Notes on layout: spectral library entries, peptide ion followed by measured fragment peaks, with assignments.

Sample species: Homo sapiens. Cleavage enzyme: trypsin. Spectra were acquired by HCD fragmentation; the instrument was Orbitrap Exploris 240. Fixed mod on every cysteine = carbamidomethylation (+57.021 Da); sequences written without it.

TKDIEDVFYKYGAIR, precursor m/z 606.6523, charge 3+
101.0712  325
102.0552  328 imm. E
110.0714  471
120.0809  1860 imm. F
129.1023  9999
130.0868  284
136.0756  1005 imm. Y
147.1128  463
155.1177  343
173.1284  230
175.1190  1346 y1
183.1133  244
185.1287  265
200.1392  739
201.1234  1031
212.1395  218 b2-H2O
215.1387  702
217.1336  225
229.1176  489
230.1497  415 b2
239.0950  218
243.1336  318
245.0753  240
272.1718  317
284.1397  277
292.1659  267
345.1752  254 b3
416.2608  690 y4
473.1883  474 internal-DIED
485.2941  262
485.7858  292
493.7982  3264
494.2997  4985
513.3156  245
558.8149  288 y9++
579.3245  1449 y5
581.9963  462
586.3453  225
613.3550  212
616.3335  247 y10++
621.3610  227
641.4131  348
672.3829  251
673.8789  489
680.8500  313 y11++
707.4198  786 y6
715.8990  956
737.8945  295
754.4996  240
779.9322  314
794.9062  803 y13++
795.4075  1029 y13++ isotope
800.4299  224
807.9467  324
808.4404  2959
829.4194  228
870.4830  854 y7
950.5339  322
969.5626  228
979.5244  244
987.5881  227
1017.5515  777 y8
1063.6105  212
1231.6429  249 y10
Confidence: high, 99%